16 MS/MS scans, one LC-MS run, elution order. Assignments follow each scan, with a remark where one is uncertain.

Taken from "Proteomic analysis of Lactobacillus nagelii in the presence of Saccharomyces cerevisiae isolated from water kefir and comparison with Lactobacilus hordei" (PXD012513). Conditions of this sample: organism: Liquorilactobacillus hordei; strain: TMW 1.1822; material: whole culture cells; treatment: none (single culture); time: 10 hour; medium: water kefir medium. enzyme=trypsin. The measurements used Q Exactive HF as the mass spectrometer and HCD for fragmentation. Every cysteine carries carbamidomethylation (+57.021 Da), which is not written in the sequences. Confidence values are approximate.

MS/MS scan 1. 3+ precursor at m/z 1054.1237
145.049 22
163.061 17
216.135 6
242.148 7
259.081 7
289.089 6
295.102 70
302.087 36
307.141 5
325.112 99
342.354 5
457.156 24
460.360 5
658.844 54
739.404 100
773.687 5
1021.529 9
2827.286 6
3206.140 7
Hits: no confident match

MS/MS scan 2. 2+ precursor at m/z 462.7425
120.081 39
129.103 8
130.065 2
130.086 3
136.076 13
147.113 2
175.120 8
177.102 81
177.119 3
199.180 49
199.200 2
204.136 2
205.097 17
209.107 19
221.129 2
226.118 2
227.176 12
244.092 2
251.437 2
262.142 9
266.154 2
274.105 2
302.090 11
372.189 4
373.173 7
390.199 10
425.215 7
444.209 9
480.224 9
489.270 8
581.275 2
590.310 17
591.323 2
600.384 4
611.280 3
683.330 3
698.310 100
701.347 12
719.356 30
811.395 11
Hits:
  IISGEYSR	good
Calculated monoisotopic mass: 923.4712 Da; Precursor mass error: -0.9 ppm; Protein match: Peptidase M13 (BSQ49_11725, A0A3Q8CTP1)
Interpreted peaks: 136.076 immonium Y | 175.120 y1 | 199.180 a2 | 227.176 b2 | 274.105 internal SGE | 425.215 y3 | 611.280 y5 | 698.310 y6 | 811.395 y7

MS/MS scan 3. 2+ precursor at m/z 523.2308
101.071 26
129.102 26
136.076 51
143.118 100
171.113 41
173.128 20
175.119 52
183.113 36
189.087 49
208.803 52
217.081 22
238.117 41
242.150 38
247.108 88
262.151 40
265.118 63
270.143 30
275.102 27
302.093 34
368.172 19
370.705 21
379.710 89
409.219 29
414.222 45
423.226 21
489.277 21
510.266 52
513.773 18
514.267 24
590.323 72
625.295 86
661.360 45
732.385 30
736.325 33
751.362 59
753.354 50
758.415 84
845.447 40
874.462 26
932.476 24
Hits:
  EYQDTFSR	firm
Calculated monoisotopic mass: 1044.4512 Da; Precursor mass error: -4.0 ppm; Protein match: HAD family hydrolase (BSQ49_04750, A0A3Q8CCX1)
Interpreted peaks: 101.071 immonium Q | 136.076 immonium Y | 175.119 y1 | 262.151 y2 | 265.118 a2 | 275.102 b2-H2O | 368.172 y6-H2O²⁺ | 409.219 y3 | 510.266 y4 | 625.295 y5 | 736.325 y6-NH3 | 753.354 y6
Probably mixed in: LSSPATLNSR, charge 2, m/z 523.28; its peaks: 489.277 y4 | 590.323 y5 | 661.360 y6 | 758.415 y7 | 845.447 y8 | 932.476 y9

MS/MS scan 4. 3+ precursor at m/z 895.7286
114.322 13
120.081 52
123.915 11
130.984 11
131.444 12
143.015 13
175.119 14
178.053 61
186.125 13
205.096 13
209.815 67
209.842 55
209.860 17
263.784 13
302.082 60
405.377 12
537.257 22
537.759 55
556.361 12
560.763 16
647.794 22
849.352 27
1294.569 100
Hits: no confident match

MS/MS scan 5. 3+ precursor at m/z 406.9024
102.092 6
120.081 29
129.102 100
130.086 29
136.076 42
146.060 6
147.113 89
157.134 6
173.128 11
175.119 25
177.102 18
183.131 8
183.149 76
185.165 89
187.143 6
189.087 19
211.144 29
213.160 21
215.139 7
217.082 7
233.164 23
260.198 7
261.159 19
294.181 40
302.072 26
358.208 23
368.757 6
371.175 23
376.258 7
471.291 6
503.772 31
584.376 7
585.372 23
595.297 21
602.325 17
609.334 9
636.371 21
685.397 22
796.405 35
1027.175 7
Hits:
  VIPICPYTKK	good
Calculated monoisotopic mass: 1217.6842 Da; Precursor mass error: +0.9 ppm; Protein match: GNAT family N-acetyltransferase (BSQ49_02750, A0A3S6QMP1)
Interpreted peaks: 129.102 y1-H2O | 130.086 y1-NH3 | 136.076 immonium Y | 147.113 y1 | 185.165 a2 | 213.160 b2 | 261.159 y4-H2O²⁺ | 371.175 internal PIC | 376.258 y3 | 503.772 y8²⁺ | 636.371 y5 | 796.405 y6

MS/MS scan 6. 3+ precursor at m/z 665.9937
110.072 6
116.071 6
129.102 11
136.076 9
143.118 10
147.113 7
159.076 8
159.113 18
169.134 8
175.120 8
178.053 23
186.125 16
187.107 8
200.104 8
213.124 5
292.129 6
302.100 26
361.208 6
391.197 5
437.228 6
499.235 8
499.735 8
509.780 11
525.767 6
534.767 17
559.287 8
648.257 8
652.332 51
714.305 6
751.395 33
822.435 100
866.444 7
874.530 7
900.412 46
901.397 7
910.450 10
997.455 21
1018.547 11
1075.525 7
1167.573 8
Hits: unknown

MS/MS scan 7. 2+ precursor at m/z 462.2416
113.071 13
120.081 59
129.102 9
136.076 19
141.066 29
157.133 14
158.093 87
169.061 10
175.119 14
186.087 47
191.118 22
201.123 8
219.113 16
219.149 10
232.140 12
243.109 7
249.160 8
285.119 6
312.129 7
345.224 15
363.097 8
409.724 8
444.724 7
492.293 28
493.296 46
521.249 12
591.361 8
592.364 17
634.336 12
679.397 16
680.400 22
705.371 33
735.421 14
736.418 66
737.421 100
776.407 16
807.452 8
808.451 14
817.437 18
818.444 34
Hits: no confident match

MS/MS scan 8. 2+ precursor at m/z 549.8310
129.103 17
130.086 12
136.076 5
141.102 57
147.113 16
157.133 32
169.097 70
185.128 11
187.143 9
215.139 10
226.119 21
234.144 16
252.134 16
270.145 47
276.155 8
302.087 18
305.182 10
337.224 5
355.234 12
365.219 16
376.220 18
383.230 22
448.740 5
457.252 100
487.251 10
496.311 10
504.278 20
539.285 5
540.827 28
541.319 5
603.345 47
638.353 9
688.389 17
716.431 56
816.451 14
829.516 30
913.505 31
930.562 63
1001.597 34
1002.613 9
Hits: no peptide assigned

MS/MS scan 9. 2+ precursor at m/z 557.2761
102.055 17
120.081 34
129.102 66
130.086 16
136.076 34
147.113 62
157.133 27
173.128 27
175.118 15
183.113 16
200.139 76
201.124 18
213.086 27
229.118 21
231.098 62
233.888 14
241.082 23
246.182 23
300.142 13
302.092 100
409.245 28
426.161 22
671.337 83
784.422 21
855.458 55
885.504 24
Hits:
  EEALDFYVK	firm
Calculated monoisotopic mass: 1112.5390 Da; Precursor mass error: -1.2 ppm; Protein match: VOC domain-containing protein (BSQ49_11670, A0A3S6QRQ0)
Interpreted peaks: 102.055 a1 | 120.081 immonium F | 129.102 y1-H2O | 130.086 y1-NH3 | 136.076 immonium Y | 147.113 y1 | 201.124 internal LD-CO | 229.118 internal LD | 231.098 a2 | 241.082 b2-H2O | 246.182 y2 | 409.245 y3 | 671.337 y5 | 784.422 y6 | 855.458 y7

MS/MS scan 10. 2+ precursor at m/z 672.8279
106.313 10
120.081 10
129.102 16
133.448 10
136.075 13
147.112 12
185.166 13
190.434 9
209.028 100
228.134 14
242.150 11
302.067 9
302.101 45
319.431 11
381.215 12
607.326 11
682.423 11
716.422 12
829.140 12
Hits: none found

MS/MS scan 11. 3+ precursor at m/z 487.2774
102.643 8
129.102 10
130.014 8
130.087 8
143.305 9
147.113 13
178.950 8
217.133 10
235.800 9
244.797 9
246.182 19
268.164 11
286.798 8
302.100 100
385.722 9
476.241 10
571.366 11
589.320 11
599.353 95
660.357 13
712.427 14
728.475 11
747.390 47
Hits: unidentified

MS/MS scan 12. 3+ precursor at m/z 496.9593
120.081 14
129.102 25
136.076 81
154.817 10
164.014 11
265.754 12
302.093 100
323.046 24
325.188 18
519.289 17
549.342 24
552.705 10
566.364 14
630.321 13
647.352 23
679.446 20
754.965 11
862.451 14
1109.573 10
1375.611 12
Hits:
  KLPLNLYQIQMK	good
Calculated monoisotopic mass: 1487.8534 Da; Precursor mass error: +1.8 ppm; Protein match: Proline--tRNA ligase (proS, A0A3Q8C9P8)
Interpreted peaks: 129.102 y1-H2O | 136.076 immonium Y | 325.188 internal PLN | 519.289 y4 | 549.342 b5-NH3 | 566.364 b5 | 630.321 y5-NH3 | 647.352 y5 | 679.446 b6

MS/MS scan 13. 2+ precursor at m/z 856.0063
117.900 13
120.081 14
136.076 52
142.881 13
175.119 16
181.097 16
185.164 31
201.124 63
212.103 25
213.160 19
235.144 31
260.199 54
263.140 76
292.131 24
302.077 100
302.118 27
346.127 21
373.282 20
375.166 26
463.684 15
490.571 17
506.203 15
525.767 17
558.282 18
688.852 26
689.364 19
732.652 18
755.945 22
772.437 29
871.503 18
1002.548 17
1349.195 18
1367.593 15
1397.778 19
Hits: unassigned

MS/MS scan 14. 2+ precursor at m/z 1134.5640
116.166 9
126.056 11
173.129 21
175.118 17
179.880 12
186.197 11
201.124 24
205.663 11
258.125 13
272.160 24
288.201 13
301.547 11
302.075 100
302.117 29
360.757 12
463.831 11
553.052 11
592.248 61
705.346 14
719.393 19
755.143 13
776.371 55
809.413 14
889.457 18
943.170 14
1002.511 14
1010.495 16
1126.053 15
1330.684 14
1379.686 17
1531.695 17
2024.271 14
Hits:
  LPQVDQQEAQEILAICEQR	good
Calculated monoisotopic mass: 2267.1216 Da; Precursor mass error: -3.6 ppm; Protein match: Dihydroneopterin aldolase (BSQ49_10015, A0A3S6QQV5)
Interpreted peaks: 175.118 y1 | 592.248 y4 | 705.346 y5 | 776.371 y6 | 809.413 b7 | 889.457 y7 | 1126.053 parent-NH3²⁺ | 1330.684 y11 | 1379.686 b12

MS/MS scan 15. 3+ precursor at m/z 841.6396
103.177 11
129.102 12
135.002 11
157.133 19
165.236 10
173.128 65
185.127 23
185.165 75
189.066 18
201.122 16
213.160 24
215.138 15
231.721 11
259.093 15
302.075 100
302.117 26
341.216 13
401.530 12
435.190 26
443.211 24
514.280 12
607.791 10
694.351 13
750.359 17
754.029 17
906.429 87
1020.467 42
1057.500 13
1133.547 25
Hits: no peptide assigned

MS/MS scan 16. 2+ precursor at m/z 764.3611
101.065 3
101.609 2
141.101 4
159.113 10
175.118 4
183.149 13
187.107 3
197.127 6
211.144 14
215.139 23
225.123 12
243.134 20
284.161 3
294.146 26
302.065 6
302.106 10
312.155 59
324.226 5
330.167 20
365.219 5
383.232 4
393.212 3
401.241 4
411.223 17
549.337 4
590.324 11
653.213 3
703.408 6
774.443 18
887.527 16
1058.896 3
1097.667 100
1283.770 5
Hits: no peptide assigned
Some peaks fit a peptide that may have been co-isolated: ELSVPIIALSQLSR, charge 2, m/z 763.45; its peaks: 175.118 y1 | 243.134 b2 | 330.167 b3 | 590.324 y5 | 703.408 y6 | 774.443 y7 | 887.527 y8 | 1097.667 y10 | 1283.770 y12